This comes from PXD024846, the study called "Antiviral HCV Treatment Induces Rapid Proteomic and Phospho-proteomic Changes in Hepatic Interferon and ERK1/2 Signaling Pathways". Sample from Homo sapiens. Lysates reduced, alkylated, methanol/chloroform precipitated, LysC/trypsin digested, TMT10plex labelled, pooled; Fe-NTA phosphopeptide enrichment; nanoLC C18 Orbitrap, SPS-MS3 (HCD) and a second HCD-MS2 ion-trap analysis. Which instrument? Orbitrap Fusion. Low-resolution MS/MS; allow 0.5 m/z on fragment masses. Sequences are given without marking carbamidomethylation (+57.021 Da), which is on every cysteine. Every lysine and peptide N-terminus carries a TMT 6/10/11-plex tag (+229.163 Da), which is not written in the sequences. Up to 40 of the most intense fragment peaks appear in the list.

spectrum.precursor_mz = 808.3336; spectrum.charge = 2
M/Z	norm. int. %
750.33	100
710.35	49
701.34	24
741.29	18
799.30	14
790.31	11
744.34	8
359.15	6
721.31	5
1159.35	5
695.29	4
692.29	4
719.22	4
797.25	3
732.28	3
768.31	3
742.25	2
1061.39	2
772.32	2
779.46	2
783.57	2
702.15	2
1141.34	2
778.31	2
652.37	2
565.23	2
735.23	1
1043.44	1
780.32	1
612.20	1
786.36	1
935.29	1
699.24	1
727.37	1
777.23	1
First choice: no reliable match
Observed mass: 1614.653 Da